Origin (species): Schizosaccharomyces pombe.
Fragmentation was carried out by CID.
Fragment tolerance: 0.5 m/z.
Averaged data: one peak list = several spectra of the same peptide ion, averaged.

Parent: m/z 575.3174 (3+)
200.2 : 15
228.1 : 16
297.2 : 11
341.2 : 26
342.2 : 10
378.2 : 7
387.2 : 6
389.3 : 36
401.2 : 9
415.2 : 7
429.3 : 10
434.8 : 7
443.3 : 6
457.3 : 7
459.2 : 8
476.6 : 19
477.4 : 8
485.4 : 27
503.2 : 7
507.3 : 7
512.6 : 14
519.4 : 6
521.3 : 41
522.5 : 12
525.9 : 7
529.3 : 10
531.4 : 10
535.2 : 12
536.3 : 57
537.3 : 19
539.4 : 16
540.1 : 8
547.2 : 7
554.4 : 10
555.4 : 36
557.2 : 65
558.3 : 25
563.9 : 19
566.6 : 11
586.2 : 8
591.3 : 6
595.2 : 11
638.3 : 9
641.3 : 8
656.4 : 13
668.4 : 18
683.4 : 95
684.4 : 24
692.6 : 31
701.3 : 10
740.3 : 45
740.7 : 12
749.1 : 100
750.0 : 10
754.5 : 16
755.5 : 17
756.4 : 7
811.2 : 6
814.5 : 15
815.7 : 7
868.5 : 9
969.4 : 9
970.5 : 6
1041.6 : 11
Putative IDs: {"NLITTIVTNAFFNQK": 0.99}
Molecular formula: C79H126N20O23
Monoisotopic mass: 1722.9305 Da
Explained intensity: 55%
Bond coverage: 10 of 14
Protein match: Small ribosomal subunit protein uS3m (var1, P21547)
Location: 8-22
Taxon: Schizosaccharomyces pombe
Order not shown by the fragments: N1-L2, N13-K15
Labelled peaks:
200.2 a2
228.1 b2
341.2 b3
389.3 y3
434.8 y7²⁺
485.4 y8²⁺
521.3 b10²⁺
525.9 y9-H2O²⁺
535.2 y9²⁺
536.3 y4
537.3 y4 isotope
591.3 y10²⁺
595.2 b11²⁺
656.4 b6
668.4 b12²⁺
683.4 y5
684.4 y5 isotope
692.6 y12²⁺
749.1 y13²⁺
754.5 y6
755.5 b7
756.4 b7 isotope
868.5 y7
969.4 y8
1041.6 b10